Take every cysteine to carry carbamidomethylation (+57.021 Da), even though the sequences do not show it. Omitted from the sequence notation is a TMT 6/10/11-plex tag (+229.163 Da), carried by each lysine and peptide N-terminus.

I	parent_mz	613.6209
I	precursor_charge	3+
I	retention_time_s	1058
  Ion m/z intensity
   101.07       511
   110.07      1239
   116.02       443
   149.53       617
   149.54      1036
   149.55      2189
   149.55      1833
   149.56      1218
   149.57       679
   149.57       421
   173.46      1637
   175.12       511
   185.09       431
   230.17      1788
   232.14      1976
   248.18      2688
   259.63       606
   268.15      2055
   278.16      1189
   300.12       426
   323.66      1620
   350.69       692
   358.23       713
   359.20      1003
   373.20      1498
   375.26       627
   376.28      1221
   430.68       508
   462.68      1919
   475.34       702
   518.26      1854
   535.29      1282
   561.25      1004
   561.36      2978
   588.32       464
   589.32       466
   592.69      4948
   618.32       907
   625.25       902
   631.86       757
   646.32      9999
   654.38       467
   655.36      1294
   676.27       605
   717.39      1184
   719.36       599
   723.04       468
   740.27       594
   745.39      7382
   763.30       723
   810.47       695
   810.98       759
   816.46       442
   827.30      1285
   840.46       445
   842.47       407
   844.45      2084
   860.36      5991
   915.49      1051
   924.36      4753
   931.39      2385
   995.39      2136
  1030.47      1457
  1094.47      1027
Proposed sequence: AGCQVVAPSDMM[Oxidation]DGR (confidence 60%); else AGCQVVAPSDM[Oxidation]MDGR (confidence 35%)
Positional isomers that this scan does not fully resolve.
From protein: Delta-aminolevulinic acid dehydratase (ALAD, P13716) | Taxon: Homo sapiens | Precursor neutral mass: 1837.841 Da
Annotated peaks, taking the likeliest candidate: 646.32 b(4)+ | 745.39 b(5)+ | 860.36 y(8)-CH4SO+ | 924.36 y(8)+ | 931.39 y(9)-CH4SO+ | 995.39 y(9)+ | 844.45 b(6)+ | 232.14 y(2)+ | 462.68 y(8)++ | 518.26 b(3)+ | 230.17 cleaved tag | 1030.47 y(10)-CH4SO+ | 827.30 y(7)+ | 717.39 a(5)+ | 915.49 b(7)+ | 1094.47 y(10)+ | 561.25 y(5)-CH4SO+ | 618.32 a(4)+ | 625.25 y(5)+ | 763.30 y(7)-CH4SO+ | 358.23 b(2)+ | 676.27 y(6)-CH4SO+ | 740.27 y(6)+ | 175.12 y(1)+ | 101.07 immonium Q | 430.68 y(8)-CH4SO++ | 816.46 a(6)+ | 300.12 int. PSD

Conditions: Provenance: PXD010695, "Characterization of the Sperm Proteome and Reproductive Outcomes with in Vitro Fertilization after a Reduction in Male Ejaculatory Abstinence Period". The material is from Homo sapiens. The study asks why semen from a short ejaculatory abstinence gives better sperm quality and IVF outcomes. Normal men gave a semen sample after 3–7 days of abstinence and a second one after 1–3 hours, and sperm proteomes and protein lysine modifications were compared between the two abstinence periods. Conditions of this sample: material: sperm from semen; clinical group: normal. Proteins were proteolysed with trypsin. Spectra were recorded on Orbitrap Fusion using HCD fragmentation.